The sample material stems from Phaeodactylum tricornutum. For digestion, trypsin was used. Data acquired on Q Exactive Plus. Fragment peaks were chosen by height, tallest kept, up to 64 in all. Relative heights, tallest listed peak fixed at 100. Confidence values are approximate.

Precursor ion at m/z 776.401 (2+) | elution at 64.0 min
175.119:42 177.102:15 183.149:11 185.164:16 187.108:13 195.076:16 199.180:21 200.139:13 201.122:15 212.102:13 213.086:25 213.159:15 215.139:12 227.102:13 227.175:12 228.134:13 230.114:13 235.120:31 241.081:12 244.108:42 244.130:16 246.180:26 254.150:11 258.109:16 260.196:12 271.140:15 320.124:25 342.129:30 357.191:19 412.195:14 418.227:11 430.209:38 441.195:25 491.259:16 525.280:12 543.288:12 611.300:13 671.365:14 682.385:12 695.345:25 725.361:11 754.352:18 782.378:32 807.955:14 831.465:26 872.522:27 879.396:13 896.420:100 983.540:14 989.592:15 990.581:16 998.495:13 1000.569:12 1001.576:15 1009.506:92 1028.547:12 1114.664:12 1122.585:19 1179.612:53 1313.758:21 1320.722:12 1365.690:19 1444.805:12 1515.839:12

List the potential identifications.
  SVWGLINSGFSTQR | high

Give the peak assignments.
175.12: y1; 187.11: b2; 357.19: int WGL; 412.20: b4-18; 430.21: b4; 491.26: y4; 525.28: b5-18; 543.29: b5; 695.35: y6; 782.38: y7; 879.40: y8-17; 896.42: y8; 1009.51: y9; 1122.59: y10; 1179.61: y11; 1365.69: y12

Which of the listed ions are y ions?
y1, y4, y6, y7, y8, y9, y10, y11 and y12.

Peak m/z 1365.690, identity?
Peak at m/z 1365.690, assigned y12: the last 12 residues (WGLINSGFSTQR), charge 1+.

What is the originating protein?
Methyltransferase type 11 domain-containing protein (PTTT1_LOCUS12917, A0A8J9X0S4), residues 264 to 277.